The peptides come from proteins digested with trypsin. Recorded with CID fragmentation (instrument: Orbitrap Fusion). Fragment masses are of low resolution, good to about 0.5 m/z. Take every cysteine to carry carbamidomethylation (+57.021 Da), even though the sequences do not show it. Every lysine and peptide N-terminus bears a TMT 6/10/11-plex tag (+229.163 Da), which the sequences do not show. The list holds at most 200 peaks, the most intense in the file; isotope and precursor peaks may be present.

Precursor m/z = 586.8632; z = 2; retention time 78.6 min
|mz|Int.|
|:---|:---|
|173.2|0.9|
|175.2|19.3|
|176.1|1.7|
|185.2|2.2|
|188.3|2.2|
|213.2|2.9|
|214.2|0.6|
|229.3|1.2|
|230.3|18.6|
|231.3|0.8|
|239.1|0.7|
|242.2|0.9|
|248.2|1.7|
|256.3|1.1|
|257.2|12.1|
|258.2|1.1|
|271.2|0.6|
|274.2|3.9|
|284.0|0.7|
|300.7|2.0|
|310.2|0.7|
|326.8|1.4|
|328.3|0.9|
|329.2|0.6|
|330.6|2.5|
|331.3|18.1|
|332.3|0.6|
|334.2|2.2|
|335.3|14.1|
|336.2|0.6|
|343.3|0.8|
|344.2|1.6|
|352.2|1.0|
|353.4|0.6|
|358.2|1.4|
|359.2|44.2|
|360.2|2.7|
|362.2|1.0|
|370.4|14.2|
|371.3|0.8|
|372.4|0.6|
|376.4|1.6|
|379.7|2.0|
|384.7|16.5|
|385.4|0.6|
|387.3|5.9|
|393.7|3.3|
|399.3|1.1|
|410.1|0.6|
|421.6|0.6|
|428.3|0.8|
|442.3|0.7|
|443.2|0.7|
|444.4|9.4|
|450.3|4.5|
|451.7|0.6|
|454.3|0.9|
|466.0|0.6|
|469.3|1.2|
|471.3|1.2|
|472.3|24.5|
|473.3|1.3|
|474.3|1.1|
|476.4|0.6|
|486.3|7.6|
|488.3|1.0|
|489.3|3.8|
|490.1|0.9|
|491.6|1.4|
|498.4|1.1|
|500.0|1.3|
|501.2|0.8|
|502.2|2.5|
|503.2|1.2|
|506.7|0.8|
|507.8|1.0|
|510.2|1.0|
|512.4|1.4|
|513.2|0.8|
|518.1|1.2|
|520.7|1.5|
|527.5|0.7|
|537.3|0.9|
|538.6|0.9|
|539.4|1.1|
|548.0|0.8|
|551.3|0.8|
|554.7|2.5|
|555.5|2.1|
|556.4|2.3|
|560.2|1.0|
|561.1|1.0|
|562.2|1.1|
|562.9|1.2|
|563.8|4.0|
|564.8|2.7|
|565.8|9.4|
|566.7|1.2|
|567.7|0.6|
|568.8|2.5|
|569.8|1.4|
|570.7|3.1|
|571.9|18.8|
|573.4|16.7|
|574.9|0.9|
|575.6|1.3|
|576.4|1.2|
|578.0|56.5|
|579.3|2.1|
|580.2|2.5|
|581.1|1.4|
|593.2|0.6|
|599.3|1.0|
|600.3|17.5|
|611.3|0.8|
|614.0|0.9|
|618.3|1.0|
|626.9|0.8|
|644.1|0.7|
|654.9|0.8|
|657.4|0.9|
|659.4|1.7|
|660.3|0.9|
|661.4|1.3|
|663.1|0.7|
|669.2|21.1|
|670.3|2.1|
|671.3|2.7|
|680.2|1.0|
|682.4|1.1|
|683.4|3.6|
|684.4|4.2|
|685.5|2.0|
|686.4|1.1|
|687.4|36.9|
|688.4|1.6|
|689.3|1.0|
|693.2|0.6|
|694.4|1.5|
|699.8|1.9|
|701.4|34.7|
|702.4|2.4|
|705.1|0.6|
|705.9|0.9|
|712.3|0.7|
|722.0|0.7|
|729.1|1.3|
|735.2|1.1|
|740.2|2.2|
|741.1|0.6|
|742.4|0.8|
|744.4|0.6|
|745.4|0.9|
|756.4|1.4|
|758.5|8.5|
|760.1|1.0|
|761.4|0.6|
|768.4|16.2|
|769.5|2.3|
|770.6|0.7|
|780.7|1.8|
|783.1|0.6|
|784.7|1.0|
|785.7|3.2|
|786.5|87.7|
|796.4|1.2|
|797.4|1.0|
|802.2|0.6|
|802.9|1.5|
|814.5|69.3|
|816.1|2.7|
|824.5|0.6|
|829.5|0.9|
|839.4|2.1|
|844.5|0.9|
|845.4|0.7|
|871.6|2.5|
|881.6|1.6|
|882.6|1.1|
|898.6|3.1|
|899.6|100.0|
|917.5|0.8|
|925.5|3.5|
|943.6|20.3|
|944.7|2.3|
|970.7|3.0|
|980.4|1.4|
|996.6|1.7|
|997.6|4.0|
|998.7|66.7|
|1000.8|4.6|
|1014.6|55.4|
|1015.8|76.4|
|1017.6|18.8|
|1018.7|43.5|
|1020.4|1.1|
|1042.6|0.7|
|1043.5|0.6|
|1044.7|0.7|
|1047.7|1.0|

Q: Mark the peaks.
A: 175.2 y1 +R; 274.2 y2 +V; 387.3 y3 +I; 486.3 y4 +V; 573.4 y5 +S; 701.4 y6 +Q; 814.5 y7 +I; 359.2 b1 +E; 472.3 b2 +I; 600.3 b3 +Q; 687.4 b4 +S; 786.5 b5 +V; 899.6 b6 +I; 998.7 b7 +V; 257.2 y2-NH3; 556.4 y5-NH3; 683.4 y6-H2O; 684.4 y6-NH3; 768.4 b5-H2O; 331.3 a1; 444.4 a2; 758.5 a5; 871.6 a6; 578.0 precursor-H2O++; 360.2 b1 isotope; 473.3 b2 isotope; 685.5 y6-NH3 isotope; 688.4 b4 isotope; 702.4 y6 isotope

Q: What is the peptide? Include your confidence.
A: {"EIQSVIVR": "99%"}

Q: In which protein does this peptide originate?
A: beta-N-acetylhexosaminidase (PAPYR_883, A0ABQ8UT37), residues 710 to 717.